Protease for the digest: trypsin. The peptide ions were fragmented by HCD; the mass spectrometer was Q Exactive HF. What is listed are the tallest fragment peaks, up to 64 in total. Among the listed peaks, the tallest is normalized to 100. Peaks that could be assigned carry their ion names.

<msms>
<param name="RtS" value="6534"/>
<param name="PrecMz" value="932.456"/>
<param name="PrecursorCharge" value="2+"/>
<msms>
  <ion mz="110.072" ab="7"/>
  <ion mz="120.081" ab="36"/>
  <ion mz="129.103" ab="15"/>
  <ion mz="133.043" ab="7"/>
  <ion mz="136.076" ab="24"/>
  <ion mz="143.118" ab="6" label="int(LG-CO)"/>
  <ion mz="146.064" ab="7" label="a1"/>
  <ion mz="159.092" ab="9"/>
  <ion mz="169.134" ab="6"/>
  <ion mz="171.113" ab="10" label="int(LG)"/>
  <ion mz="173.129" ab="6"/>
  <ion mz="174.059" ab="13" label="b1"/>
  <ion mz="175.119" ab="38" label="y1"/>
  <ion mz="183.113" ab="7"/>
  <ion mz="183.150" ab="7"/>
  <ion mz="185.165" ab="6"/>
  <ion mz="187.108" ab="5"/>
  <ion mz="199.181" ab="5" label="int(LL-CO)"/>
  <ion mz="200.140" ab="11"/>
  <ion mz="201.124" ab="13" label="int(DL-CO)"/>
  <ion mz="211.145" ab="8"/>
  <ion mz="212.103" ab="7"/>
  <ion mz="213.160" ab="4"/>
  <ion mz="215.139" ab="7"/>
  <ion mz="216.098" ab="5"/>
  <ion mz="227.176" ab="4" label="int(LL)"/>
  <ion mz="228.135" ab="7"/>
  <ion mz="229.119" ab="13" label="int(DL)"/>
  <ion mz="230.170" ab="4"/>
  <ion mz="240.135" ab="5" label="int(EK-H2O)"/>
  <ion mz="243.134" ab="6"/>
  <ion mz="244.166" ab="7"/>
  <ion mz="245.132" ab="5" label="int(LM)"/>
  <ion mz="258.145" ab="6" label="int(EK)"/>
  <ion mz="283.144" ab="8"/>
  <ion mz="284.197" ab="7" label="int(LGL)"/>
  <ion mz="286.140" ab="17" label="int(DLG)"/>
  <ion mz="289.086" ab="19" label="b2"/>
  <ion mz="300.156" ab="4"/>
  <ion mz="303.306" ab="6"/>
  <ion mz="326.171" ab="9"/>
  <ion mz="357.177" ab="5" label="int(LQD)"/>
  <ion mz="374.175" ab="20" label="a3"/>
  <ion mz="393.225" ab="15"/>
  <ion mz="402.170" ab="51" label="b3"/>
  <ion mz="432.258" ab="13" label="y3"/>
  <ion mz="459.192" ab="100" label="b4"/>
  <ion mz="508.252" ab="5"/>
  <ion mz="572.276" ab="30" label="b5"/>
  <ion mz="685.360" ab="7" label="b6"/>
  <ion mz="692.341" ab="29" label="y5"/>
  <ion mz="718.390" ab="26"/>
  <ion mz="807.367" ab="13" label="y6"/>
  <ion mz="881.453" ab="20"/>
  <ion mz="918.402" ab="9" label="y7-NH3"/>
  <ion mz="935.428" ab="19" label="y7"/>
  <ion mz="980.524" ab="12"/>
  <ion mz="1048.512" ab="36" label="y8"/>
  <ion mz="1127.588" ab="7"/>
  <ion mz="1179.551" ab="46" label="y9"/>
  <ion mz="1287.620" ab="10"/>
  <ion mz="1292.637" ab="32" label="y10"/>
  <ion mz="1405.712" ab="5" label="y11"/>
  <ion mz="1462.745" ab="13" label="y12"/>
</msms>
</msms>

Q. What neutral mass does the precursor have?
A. Neutral mass = 2 × (m/z − 1.00728) = 1862.897 Da.

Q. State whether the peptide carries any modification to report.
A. Affirmative: acetylation on the N-terminus.

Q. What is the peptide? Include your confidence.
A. [Acetyl]-MDLGLLMLQDMEKER [secure]

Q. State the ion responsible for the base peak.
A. The identity of the m/z 459.192 peak is b4: the first 4 residues (MDLG), charge 1+.

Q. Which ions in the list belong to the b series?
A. b1, b2, b3, b4, b5 and b6.